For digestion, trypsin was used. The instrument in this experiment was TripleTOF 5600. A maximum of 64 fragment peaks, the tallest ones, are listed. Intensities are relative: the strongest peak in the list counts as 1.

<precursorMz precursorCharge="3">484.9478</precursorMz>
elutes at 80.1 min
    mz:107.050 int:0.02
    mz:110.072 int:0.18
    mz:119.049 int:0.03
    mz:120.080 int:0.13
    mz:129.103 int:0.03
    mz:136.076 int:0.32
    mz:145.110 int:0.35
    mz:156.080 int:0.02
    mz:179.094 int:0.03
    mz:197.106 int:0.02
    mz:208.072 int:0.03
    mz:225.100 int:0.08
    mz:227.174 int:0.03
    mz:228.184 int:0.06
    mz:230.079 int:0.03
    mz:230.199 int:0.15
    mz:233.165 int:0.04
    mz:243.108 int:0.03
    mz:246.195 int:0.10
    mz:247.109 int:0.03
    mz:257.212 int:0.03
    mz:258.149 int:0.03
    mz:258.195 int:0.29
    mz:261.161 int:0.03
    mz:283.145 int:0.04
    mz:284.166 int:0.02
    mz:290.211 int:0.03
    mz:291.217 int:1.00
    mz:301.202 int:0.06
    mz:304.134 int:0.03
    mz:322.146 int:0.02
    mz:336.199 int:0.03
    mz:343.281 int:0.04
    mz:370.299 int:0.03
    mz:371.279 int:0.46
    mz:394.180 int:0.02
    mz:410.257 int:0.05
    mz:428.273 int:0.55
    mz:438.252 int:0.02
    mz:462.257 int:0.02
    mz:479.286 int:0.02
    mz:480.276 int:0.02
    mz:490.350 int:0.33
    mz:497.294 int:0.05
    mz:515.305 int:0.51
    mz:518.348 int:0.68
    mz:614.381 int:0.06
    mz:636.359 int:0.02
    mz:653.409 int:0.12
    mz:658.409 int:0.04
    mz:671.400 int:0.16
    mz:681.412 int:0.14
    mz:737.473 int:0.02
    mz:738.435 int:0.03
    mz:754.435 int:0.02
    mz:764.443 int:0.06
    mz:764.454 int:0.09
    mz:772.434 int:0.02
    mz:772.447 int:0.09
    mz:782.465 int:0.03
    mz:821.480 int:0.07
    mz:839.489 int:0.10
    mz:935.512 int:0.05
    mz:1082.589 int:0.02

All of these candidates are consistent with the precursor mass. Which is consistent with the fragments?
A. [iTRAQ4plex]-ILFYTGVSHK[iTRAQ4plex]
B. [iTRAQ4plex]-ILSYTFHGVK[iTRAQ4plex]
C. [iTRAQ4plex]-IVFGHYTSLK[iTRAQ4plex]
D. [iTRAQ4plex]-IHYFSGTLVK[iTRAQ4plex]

A
Looking at matched b and y ions, we get 15 for A, 4 for B, 2 for C and 2 for D.

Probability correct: 0.99
Labelled peaks: 110.07 is imm H | 120.08 is imm F | 136.08 is imm Y | 145.11 is intact tag | 197.11 is int. SH-CO | 225.10 is int. SH | 230.20 is a1+ | 233.17 is int. LF-CO | 258.15 is int. TGV | 258.20 is b1+ | 261.16 is int. LF | 291.22 is y1+ | 336.20 is y5++ | 343.28 is a2+ | 371.28 is b2+ | 428.27 is y2+ | 479.29 is p-NH3+++ | 490.35 is a3+ | 497.29 is y3-H2O+ | 515.31 is y3+ | 518.35 is b3+ | 614.38 is y4+ | 671.40 is y5+ | 681.41 is b4+ | 754.44 is y6-H2O+ | 764.44 is b5-H2O+ | 772.45 is y6+ | 782.47 is b5+ | 821.48 is b6-H2O+ | 839.49 is b6+ | 935.51 is y7+ | 1082.59 is y8+